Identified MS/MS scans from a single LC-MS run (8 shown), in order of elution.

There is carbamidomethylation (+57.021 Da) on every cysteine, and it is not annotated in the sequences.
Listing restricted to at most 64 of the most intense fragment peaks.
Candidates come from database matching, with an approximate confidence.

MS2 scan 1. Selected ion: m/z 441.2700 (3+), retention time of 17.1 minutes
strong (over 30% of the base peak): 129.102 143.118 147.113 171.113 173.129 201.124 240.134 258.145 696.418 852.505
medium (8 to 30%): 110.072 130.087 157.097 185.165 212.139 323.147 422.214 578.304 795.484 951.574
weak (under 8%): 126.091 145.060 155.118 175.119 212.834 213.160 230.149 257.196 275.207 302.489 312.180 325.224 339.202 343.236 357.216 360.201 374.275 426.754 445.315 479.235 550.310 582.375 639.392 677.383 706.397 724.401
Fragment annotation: y1 +K = 147.113; y2 +K = 275.207; y3 +V = 374.275; y4 +A = 445.315; y5 +H = 582.375; y6 +G = 639.392; y7 +G = 696.418; y8 +V = 795.484; y9 +G = 852.505; y9(2+) = 426.754; y10 +V = 951.574; b2 +LG = 171.113; b3 +S = 258.145; y1-18 = 129.102; y1-17 = 130.087; y2-18 = 257.196; b3-18 = 240.134; a2 = 143.118; a3 = 230.149; internal GS = 145.060; internal VG = 157.097; internal SL-28 = 173.129; internal LV-28 = 185.165; internal SL = 201.124; internal LV = 213.160; internal GGHA = 323.147; internal GSLV = 357.216; imm(H) = 110.072
Top candidate: LGSLVGVGGHAVKK (0.99)
Calculated mass: 1320.7878 Da

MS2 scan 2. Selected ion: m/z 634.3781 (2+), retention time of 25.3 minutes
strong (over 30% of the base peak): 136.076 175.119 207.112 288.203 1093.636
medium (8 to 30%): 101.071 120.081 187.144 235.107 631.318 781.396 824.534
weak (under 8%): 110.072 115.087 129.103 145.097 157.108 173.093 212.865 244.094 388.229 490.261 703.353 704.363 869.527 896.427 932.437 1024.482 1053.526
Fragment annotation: y1 +R = 175.119; y8 = 869.527; b7 = 824.534; b10 +PGD = 1093.636; y1-18 = 157.108
Top candidate: RIELALKPGDR (0.90)
Calculated mass: 1266.7408 Da

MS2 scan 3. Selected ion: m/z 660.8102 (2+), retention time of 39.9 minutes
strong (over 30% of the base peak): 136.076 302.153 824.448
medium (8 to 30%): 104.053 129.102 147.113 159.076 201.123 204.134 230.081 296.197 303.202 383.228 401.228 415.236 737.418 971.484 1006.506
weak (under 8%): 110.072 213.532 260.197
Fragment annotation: y1 +K = 147.113; y2 +G = 204.134; y3 +V = 303.202; y7 = 737.418; y8 +S = 824.448; y9 +M[Oxidation] = 971.484; y1-18 = 129.102; a2 = 159.076; imm(M) = 104.053; imm(Y) = 136.076
Top candidate: DAYM[Oxidation]SATYVVGK (0.99)
Calculated mass: 1319.6068 Da

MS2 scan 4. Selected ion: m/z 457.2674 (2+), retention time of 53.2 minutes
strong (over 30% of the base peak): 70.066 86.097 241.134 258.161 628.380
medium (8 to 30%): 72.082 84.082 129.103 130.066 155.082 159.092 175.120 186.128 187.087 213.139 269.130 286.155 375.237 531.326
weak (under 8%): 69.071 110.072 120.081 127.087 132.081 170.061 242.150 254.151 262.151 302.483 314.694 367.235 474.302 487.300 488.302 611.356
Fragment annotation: y1 +R = 175.120; y2 +S = 262.151; y3 +L = 375.237; y4 +V = 474.302; y5 +G = 531.326; y6 +P = 628.380; y6(2+) = 314.694; b2 +WV = 286.155; y6-17 = 611.356; a2 = 258.161; internal PG-28 = 127.087; internal PG = 155.082; internal VPG = 254.151; internal PGVL = 367.235; imm(P) = 70.066; imm(V) = 72.082; imm(L/I) = 86.097; imm(W) = 159.092
Top candidate: WVPGVLSR (0.99)
Calculated mass: 912.5181 Da

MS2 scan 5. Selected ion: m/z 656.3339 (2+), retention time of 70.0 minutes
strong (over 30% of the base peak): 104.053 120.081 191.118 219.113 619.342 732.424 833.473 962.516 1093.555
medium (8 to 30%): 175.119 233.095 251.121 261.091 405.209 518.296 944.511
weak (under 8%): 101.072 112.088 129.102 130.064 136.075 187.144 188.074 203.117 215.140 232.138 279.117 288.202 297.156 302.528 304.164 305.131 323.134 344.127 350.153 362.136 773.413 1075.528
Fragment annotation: y1 +R = 175.119; y2 +E = 304.164; y3 +T = 405.209; y4 +L = 518.296; y5 +T = 619.342; y6 +L = 732.424; y7 +T = 833.473; y8 +E = 962.516; y9 +M = 1093.555; b2 +AF = 219.113; b3 +M = 350.153; y8-18 = 944.511; a2 = 191.118; internal TL-28 = 187.144; internal TL = 215.140; internal ME-28 = 233.095; internal FM-28 = 251.121; internal ME = 261.091; internal FM = 279.117; internal MET-18 = 344.127; internal MET = 362.136; imm(M) = 104.053; imm(R-17) = 112.088; imm(F) = 120.081
Top candidate: AFMETLTLTER (0.99)
Calculated mass: 1310.6540 Da

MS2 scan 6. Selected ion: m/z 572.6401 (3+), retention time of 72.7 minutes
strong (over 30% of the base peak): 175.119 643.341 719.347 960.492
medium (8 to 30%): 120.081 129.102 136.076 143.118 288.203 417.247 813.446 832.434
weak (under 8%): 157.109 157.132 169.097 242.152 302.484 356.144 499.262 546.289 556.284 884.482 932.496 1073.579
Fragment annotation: y1 +R = 175.119; y2 +L = 288.203; y3 +E = 417.247; y4 +E = 546.289; y5 +P = 643.341; y7 +GI = 813.446; y8 +A = 884.482; b4 = 499.262; b5 +G = 556.284; b6 +Y = 719.347; b7 +L = 832.434; b9 +AG = 960.492; b10 +I = 1073.579; y1-18 = 157.109; a9 = 932.496; internal LAG = 242.152; internal PEE = 356.144; imm(Y) = 136.076
Top candidate: RNLDGYLAGIPEELR (0.99)
Calculated mass: 1714.9002 Da

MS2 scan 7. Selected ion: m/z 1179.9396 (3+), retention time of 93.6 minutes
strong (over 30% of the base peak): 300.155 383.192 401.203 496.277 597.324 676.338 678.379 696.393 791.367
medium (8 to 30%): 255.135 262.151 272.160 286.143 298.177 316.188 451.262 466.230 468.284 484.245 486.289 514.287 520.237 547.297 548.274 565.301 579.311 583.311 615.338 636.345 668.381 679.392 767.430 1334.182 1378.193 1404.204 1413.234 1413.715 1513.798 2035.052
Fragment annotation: y2 +SR = 262.151; y4 +RE = 547.297; y5 +E = 676.338; y6 +D = 791.367; b3 +GEL = 300.155; b4 +T = 401.203; b5 +L = 514.287; b6 +T = 615.338; y25-17(2+) = 1404.204; b4-18 = 383.192; b5-18 = 496.277; b6-18 = 597.324; b7-18 = 696.393; b8-18 = 767.430; a3 = 272.160; a5 = 486.289; internal SPI = 298.177; internal TLT = 316.188
Top candidate: GELTLTVASPIEVAVEENQVLVSRPDDERESR (0.90)
Calculated mass: 3536.7958 Da

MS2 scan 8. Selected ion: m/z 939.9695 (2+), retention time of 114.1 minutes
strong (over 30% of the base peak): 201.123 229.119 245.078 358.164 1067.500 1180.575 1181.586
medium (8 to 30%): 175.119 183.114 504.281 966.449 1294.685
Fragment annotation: y1 +R = 175.119; y4 +ESI = 504.281; y8 = 966.449; y9 +T = 1067.500; y10 +L = 1180.575; b2 +EV = 229.119; a2 = 201.123; internal DE = 245.078; internal LDE = 358.164
Top candidate: EVLDEILTAEFDESIR (0.90)
Calculated mass: 1877.9258 Da

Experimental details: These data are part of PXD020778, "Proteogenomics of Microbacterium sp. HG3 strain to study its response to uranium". The sample was obtained from Microbacterium sp. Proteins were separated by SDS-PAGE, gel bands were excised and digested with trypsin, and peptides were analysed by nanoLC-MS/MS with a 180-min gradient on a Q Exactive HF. Experimental condition: strain: HG3. For digestion, trypsin was used. The mass spectrometer was Q Exactive HF.